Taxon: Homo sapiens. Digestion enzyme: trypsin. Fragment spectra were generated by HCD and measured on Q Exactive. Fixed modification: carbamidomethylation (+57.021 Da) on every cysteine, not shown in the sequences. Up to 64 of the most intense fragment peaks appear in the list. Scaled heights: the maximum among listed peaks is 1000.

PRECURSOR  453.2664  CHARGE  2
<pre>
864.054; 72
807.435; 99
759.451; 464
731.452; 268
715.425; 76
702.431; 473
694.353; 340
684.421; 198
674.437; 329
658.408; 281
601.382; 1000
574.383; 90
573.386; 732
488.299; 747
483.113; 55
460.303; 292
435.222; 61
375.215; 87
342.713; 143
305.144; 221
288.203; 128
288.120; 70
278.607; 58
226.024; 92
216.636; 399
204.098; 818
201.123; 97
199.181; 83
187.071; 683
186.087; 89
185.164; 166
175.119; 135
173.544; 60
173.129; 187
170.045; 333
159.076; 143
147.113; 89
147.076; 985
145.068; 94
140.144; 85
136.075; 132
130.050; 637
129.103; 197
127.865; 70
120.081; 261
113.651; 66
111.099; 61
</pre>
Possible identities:
1. RAFIITGQ [0.99]
Modifications: none; Theoretical neutral mass: 904.5131 Da; Mass error: +5.7 ppm; Matched intensity: 71%; Bond coverage: 5 of 7; Protein: Adenylosuccinate lyase (ADSL, P30566); Residues: 234-241; Taxon: Homo sapiens; Neutral mass: 904.518 Da; Order taken from the database: R1-F3
Ion assignments: 147.08 (y1), 204.10 (y2), 305.14 (y3), 375.22 (b3), 488.30 (b4), 601.38 (b5), 702.43 (b6), 759.45 (b7), 130.05 (y1-NH3), 186.09 (y2-H2O), 187.07 (y2-NH3), 288.12 (y3-NH3), 684.42 (b6-H2O), 342.71 (b6-H2O 2+), 460.30 (a4), 573.39 (a5), 674.44 (a6), 731.45 (a7), 159.08 (internal-TG), 120.08 (Imm-F)